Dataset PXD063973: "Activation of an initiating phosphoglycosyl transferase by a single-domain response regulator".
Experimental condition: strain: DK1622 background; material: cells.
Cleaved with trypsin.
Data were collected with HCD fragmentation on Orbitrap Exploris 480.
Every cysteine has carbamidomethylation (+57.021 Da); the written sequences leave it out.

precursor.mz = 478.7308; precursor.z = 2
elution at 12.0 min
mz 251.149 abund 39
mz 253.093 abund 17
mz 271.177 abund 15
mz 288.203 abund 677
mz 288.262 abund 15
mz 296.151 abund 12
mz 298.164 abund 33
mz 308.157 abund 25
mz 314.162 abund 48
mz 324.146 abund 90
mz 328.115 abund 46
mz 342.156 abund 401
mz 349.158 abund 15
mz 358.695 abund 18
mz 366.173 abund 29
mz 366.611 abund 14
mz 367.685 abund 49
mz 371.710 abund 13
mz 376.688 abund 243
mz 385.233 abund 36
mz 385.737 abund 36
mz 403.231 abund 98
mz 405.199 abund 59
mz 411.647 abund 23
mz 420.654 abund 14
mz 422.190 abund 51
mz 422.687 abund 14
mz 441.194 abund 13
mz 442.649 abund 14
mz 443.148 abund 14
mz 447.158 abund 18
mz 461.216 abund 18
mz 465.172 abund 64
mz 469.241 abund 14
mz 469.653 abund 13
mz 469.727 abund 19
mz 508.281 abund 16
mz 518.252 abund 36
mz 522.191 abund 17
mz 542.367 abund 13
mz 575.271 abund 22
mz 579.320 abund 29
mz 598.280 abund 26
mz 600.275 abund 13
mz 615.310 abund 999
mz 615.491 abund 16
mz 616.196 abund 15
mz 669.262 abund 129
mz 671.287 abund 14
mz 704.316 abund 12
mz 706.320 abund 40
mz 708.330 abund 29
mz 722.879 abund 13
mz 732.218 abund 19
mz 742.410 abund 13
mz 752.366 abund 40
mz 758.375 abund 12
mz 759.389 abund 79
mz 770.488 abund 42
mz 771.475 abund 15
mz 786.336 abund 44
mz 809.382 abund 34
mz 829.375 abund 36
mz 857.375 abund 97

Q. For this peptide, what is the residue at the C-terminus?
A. Arginine (R).

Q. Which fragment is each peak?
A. {"y2 +LR": 288.203, "y3 +D": 403.231, "y4 +D": 518.252, "y5 +P": 615.310, "y5++": 308.157, "y6 +H": 752.366, "y6++": 376.688, "y7++ +G": 405.199, "b3 +FGH": 342.156, "b6 +PDD": 669.262, "y2-NH3": 271.177, "y5-NH3": 598.280, "y6-H2O++": 367.685, "b3-H2O": 324.146, "a3": 314.162, "parent-H2O++": 469.727, "int PDD": 328.115, "int HPDD": 465.172}

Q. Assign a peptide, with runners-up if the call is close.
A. FGHPDDLR
Est. probability: 0.99

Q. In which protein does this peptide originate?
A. 1,4-alpha-glucan branching enzyme GlgB (glgB, Q1D654), residues 321 to 328.

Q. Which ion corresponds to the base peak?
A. The ion at m/z 615.310 is y5, corresponding to the last 5 residues (PDDLR), charge 1+.

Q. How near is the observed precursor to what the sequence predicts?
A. Computed m/z 478.7329, giving -4.3 ppm error.

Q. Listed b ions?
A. b3 and b6.